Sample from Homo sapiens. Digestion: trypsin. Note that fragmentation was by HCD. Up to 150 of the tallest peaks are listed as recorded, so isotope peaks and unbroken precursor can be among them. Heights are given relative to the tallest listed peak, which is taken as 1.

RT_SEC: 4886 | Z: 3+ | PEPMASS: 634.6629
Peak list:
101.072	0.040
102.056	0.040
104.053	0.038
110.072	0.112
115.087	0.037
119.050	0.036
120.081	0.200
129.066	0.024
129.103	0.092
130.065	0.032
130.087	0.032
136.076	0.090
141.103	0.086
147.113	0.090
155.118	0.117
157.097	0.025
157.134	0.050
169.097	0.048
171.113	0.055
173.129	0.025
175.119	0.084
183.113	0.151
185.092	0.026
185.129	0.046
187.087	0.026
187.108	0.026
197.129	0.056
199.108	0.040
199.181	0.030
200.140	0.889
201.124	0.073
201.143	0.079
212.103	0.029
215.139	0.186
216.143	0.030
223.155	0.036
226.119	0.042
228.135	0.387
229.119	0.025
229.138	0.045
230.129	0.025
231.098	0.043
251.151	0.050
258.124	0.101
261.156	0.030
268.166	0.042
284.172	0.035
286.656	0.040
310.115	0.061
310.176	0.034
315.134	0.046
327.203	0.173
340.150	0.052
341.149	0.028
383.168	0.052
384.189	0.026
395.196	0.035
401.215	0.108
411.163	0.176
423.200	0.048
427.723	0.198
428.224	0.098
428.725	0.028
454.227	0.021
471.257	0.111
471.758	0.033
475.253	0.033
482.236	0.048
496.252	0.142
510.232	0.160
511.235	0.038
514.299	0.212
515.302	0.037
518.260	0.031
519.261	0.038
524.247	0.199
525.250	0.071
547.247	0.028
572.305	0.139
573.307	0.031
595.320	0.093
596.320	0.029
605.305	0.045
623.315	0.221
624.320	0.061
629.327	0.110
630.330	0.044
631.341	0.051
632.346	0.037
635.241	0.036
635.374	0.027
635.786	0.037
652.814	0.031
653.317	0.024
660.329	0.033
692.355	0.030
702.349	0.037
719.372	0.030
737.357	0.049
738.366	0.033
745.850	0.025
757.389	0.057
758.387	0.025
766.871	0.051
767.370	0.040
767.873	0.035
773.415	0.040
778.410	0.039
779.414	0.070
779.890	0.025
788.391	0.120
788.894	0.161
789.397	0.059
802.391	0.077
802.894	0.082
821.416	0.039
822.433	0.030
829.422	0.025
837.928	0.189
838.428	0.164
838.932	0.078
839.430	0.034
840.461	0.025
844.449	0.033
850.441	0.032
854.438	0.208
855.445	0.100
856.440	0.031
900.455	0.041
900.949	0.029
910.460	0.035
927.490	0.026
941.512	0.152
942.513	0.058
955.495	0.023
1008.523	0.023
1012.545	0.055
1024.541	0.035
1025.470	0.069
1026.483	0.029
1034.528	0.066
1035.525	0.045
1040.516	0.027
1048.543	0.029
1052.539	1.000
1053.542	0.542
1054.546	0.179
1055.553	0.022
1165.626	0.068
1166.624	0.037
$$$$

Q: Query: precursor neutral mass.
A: 1900.967 Da, found by subtracting 1.00728 from the m/z and multiplying the difference by 3.

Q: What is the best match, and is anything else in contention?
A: {"NLVTGDHIPTPQDLPQ[Deamidated]R": "secure"}

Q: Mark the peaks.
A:
mz,ion
1052.539,y9
200.140,a2
1053.542,y9+i
228.135,b2
514.299,y4
854.438,y7
427.723,y7²⁺
837.928,y15²⁺
1054.546,y9+2i
411.163,int. TGDH
327.203,b3
838.428,y15²⁺+i
788.894,y14²⁺+i
183.113,int. VT-H2O
788.391,y14²⁺
110.072,imm. H
629.327,y5
401.215,y3
855.445,y7+i
428.224,y7²⁺+i
175.119,y1
201.143,a2+i
838.932,y15²⁺+2i
201.124,int. VT
1165.626,y10
1034.528,y9-H2O
310.115,int. GDH
789.397,y14²⁺+2i
757.389,y6
171.113,int. PT-CO
251.151,int. HI
737.357,b7
423.200,int. GDHI
1035.525,y9-H2O+i
229.138,b2+i
630.330,y5+i
226.119,int. PQ
101.072,imm. Q
199.108,int. PT
515.302,y4+i
1166.624,y10+i
223.155,int. HI-CO
839.430,y15²⁺+3i
310.176,b3-NH3
738.366,b7+i
850.441,b8
518.260,y9-NH3²⁺
1048.543,b10
428.725,y7²⁺+2i
384.189,y3-NH3
829.422,y15-NH3²⁺
173.129,int. VT-CO
229.119,int. DL
758.387,y6+i
1055.553,y9+3i
454.227,int. PQDL

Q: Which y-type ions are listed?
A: y1, y3, y4, y5, y6, y7, y9, y10, y14 and y15.

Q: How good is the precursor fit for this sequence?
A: Calculated m/z: 634.6620; error: +1.4 ppm.

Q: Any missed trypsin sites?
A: No.

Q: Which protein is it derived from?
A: Alpha-endosulfine (ENSA, O43768), residues 90 to 106.